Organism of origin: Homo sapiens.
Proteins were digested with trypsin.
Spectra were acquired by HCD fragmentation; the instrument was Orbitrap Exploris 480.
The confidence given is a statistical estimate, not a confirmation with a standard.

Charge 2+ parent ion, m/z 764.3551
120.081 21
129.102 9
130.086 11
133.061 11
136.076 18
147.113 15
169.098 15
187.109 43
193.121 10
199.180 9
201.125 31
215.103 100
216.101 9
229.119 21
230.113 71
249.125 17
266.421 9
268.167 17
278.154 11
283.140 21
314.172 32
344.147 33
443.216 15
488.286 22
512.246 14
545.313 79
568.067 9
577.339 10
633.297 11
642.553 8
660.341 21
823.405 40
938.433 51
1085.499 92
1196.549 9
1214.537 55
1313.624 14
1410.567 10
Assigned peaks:
147.113	y1 +K
278.154	y2 +M
488.286	y4 +PL
545.313	y5 +G
660.341	y6 +D
823.405	y7 +Y
938.433	y8 +D
1085.499	y9 +F
1214.537	y10 +E
1313.624	y11 +V
215.103	b2 +VD
314.172	b3 +V
443.216	b4 +E
129.102	y1-H2O
130.086	y1-NH3
187.109	a2
201.125	VE-CO internal
229.119	VE internal
268.167	GPL internal
344.147	DVE internal
120.081	imm(F)
136.076	imm(Y)
Suggested sequence: VDVEFDYDGPLMK
Probability: 0.99
Also possible: none close
Mods: none; Theoretical neutral mass: 1526.6963 Da; Bonds covered: 10 of 12; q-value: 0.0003; From protein: 4-aminobutyrate aminotransferase, mitochondrial (ABAT, P80404); Location: 35-47; Organism: Homo sapiens; Measured neutral mass: 1526.696 Da; Order not fixed by the main ion series: V1-D2, P10-L11